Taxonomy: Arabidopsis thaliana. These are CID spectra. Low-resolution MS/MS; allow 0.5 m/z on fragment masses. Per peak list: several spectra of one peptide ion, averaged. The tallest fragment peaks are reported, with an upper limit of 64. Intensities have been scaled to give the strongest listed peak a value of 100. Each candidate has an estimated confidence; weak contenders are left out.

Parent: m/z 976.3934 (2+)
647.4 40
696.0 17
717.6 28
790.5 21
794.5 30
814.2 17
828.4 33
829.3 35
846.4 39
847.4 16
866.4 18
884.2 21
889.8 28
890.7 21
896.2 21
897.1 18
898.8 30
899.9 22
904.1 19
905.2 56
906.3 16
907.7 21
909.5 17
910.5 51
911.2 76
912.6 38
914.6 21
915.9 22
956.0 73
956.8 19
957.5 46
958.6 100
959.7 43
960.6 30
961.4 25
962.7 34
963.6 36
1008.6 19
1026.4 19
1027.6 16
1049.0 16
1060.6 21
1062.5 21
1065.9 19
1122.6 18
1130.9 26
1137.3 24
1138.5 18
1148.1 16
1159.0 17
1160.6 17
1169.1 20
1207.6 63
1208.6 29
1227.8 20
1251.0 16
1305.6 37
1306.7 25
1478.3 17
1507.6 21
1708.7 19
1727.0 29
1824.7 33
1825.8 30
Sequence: (+28.03)-VTSESDFMT(+79.97)EY(+79.97)VVTR (0.80); alternatively (+28.03)-VTSESDFMTEY(+79.97)VVT(+79.97)R (0.10); alternatively (+28.03)-VTSESDFMT(+79.97)EYVVT(+79.97)R (0.05)
Localization is not certain.
Organism: Arabidopsis thaliana
Annotated peaks, taking the likeliest candidate: 647.4 (b_6+), 794.5 (b_7+), 846.4 (y_6+), 847.4 (y_6+ 13C), 904.1 (y_14-H2O++), 1008.6 (b_9-H3PO4+), 1060.6 (y_8-H3PO4+), 1207.6 (y_9-H3PO4+), 1208.6 (y_9-H3PO4+ 13C), 1305.6 (y_9+), 1306.7 (y_9+ 13C), 1507.6 (y_11+), 1824.7 (y_14+), 1825.8 (y_14+ 13C)